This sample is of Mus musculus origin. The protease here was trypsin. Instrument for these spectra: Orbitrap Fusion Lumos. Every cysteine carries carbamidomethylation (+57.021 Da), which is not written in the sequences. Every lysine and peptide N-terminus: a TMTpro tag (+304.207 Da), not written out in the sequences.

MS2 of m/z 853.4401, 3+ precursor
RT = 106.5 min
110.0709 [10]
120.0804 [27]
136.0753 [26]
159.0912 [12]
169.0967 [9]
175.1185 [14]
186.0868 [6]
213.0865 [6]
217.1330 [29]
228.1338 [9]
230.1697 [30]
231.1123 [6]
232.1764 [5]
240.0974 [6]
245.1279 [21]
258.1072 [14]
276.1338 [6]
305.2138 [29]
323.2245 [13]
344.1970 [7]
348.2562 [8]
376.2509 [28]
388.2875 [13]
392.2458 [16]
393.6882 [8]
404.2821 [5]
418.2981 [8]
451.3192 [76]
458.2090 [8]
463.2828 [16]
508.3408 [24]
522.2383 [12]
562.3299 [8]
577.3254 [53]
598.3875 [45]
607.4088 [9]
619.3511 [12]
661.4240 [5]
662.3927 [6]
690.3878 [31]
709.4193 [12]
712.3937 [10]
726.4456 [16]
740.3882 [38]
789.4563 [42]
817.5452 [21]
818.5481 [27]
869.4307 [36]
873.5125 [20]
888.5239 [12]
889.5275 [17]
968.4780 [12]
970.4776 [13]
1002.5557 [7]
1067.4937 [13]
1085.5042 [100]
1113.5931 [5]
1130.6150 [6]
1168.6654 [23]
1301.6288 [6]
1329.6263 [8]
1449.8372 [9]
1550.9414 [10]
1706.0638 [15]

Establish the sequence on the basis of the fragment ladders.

Charge 3+ and m/z 853.4401 put the neutral mass of the precursor at 2557.298 Da.

y ladder (C-terminus first), start = water + proton (19.018):
y1 451.3192: +432.3014 = K(+304.21)
y2 598.3875: +147.0683 = F
y3 726.4456: +128.0581 = Q
y4 873.5125: +147.0669 = F
y5 1002.5557: +129.0432 = E
y6 1130.6150: +128.0593 = Q
Subtracting the last y ion from MH+: 1427.69 = an open gap

b ladder (N-terminus first), start = proton (1.007):
b1 392.2458: +391.2385 = S with the terminal +304.21
b2 463.2828: +71.0370 = A
b3 577.3254: +114.0426 = N
b4 740.3882: +163.0628 = Y
b5 869.4307: +129.0425 = E
b6 970.4776: +101.0469 = T
b7 1085.5042: +115.0266 = D
b9 1329.6263: +244.1221 = tentatively F + P, or L/I + M, order unknown

Given the precursor mass, the b ion at 1329.6263 and the y ion at 1130.6150 break bonds that are 99.07 apart: V

These steps get as far as SANYETD<244.1221>VQEFQFK, leaving the gaps open.

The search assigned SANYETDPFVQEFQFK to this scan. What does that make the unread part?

244.1221: PF, 244.121 by calculation
The whole peptide comes to 2557.299 Da, against 2557.298 measured.

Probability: 99%
Identified fragments: immonium F 120.0804, immonium Y 136.0753, internal-AN 186.0868, internal-DP 213.0865, internal-PF-CO 217.1330, internal-VQ 228.1338, internal-QE-H2O 240.0974, internal-PF 245.1279, internal-QE 258.1072, internal-FQ 276.1338, cleaved tag 305.2138, internal-PFV 344.1970, b1 392.2458, y1 451.3192, b2 463.2828, b3 577.3254, y2 598.3875, y3-NH3 709.4193, a4 712.3937, y3 726.4456, b4 740.3882, b5 869.4307, y4 873.5125, b6 970.4776, y5 1002.5557, b7-H2O 1067.4937, b7 1085.5042, y6-NH3 1113.5931, y6 1130.6150, a9 1301.6288, b9 1329.6263